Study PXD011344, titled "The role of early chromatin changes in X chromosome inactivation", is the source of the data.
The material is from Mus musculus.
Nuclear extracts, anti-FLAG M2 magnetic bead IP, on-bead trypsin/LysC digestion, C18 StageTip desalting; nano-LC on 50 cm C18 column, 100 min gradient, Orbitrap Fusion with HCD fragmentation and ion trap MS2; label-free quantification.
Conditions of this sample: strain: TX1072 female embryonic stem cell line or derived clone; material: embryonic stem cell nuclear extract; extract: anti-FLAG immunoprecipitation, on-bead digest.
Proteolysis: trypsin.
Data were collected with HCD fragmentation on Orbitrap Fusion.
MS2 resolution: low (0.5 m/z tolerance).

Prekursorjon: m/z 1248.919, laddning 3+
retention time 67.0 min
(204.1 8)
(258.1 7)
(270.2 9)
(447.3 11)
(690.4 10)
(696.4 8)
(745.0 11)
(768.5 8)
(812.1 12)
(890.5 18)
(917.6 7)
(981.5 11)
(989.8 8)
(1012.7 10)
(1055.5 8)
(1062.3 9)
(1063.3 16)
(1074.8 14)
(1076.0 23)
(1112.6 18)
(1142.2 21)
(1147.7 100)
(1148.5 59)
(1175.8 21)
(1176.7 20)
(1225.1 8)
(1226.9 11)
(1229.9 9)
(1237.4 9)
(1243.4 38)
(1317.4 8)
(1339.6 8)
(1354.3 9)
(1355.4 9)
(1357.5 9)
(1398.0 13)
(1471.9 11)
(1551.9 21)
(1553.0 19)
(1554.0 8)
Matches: {"GVIMSAHSLTDSSSDFMEQVSTSNEDVSLKDGSVGK": "fairly confident, 90%"}
Modified residues: none | Share of listed intensity explained: 30% | Measured neutral mass: 3743.735 Da | Order taken from the database: G1-I3, M4-A6, S8-D11, S12-D15, M17-Q19, T22-V27, K30-D31, G32-V34, G35-K36
Peak identities: y2 (204.1), b3 (270.2), y5 (447.3), y7 (690.4), b7 (696.4), b15^2+ (745.0), y15^2+ (768.5), y16^2+ (812.1), y9 (890.5), y10 or y19^2+ (989.8), b19^2+ (1012.7), y20^2+ (1055.5), b20^2+ (1062.3), y30^3+ (1063.3), b11 (1112.6), y23^2+ or y35^3+ (1229.9), y25^2+ (1317.4), b28^2+ (1471.9)